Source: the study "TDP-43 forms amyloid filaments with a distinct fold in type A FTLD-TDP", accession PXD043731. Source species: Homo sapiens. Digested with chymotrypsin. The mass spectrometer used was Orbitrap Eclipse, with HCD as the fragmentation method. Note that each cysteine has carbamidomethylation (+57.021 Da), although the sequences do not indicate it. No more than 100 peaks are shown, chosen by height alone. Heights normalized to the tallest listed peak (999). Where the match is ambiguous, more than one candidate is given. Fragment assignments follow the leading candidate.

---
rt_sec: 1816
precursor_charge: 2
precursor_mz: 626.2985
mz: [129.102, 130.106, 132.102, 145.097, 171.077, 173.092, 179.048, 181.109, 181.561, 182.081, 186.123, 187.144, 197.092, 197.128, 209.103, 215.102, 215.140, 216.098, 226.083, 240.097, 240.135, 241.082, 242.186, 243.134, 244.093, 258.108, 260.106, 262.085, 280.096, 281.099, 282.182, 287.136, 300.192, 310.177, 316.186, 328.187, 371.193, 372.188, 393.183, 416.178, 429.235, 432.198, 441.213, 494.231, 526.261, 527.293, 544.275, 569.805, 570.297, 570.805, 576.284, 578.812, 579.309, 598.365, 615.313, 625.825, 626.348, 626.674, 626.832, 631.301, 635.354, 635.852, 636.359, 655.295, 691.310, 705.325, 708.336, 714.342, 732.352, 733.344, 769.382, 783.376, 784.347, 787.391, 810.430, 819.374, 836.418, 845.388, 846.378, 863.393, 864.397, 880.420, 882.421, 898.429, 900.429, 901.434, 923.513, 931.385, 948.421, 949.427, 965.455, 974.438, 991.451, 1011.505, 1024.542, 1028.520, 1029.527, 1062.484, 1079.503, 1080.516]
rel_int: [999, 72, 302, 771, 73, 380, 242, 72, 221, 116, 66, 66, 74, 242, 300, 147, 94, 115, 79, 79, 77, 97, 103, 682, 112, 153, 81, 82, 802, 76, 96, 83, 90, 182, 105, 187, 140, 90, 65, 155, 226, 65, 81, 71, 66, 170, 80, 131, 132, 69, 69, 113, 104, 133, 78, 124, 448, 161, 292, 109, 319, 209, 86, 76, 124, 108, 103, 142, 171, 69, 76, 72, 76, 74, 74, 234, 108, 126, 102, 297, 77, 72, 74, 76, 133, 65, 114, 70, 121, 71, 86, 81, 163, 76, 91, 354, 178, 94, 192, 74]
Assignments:
y1	132.102
y7	836.418
y8	965.455
y9	1079.503
b2	173.092
b3	287.136
b4	416.178
b5	544.275
b6	631.301
b7	732.352
b8	863.393
b8++	432.198
b9	991.451
y2-H2O	243.134
y3-H2O	371.193
y9-NH3	1062.484
b5-H2O	526.261
b7-H2O	714.342
b8-H2O	845.388
a2	145.097
internal-NEK	372.188
b8 13C	864.397
Assignment: TANEKSTMQEL
P(correct): 0.99
Modified residues: none
Chemical formula: C50H86N14O21S
Monoisotopic mass: 1250.5813 Da
Backbone bonds with an ion: 9 of 10
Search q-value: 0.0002
Organism: Homo sapiens
Precursor neutral mass: 1250.582 Da